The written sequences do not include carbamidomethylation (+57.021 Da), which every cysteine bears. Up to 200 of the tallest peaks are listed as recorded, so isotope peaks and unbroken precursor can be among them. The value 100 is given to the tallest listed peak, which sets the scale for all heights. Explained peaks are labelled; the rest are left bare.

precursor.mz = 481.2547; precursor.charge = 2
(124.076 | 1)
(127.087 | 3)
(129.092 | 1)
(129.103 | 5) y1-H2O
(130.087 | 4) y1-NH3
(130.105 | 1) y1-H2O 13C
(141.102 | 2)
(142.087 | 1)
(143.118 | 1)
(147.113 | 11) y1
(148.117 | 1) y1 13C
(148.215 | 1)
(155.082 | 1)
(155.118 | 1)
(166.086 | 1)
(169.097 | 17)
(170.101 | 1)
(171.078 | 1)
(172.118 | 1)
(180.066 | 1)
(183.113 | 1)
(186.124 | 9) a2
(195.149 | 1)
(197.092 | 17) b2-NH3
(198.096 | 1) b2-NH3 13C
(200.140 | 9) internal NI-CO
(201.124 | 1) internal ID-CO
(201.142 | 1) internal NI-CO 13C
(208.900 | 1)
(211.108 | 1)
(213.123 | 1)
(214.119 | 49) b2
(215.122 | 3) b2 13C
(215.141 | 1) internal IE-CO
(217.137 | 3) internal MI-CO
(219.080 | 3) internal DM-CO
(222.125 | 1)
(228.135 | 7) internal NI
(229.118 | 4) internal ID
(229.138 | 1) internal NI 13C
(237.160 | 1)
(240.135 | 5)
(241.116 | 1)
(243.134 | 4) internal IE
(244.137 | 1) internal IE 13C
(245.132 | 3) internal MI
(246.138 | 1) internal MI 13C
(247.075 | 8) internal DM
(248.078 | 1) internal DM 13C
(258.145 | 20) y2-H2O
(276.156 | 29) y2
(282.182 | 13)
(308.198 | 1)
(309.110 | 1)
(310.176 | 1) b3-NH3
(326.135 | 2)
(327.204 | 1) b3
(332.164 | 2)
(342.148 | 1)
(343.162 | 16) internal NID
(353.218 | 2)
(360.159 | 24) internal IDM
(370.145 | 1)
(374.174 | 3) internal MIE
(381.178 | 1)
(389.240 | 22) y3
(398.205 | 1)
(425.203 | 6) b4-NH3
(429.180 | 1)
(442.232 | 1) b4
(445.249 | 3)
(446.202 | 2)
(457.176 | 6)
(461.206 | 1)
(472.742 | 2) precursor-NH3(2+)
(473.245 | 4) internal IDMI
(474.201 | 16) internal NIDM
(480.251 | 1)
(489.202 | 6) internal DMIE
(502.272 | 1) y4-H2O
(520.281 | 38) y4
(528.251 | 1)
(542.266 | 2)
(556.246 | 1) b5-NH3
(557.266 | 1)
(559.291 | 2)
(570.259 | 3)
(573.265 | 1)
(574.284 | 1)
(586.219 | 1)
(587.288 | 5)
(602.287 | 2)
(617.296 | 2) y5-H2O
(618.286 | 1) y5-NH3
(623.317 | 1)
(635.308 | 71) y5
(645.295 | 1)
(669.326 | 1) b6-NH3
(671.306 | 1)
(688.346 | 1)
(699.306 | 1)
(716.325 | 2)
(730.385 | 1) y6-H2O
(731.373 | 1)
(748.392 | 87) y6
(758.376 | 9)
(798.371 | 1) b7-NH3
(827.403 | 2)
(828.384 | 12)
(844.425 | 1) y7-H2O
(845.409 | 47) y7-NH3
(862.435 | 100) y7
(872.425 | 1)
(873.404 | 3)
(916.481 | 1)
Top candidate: VNIDMIEK, very strong, 99%
PTMs: none
Calculated mass: 960.4950 Da
Mass error: -0.2 ppm
Cleavages seen: 7 of 7
From protein: V-type proton ATPase subunit C (LOC113503154, A0A7E5WKY2)
Observed mass: 960.495 Da
Residues the ladder does not order: none

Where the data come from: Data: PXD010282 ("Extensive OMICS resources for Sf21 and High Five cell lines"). Species in the dataset: Spodoptera frugiperda and Trichoplusia ni. Peptides were generated by digestion with trypsin. Fragment m/z values are singly charged equivalents where a charge could be assigned, and as recorded otherwise.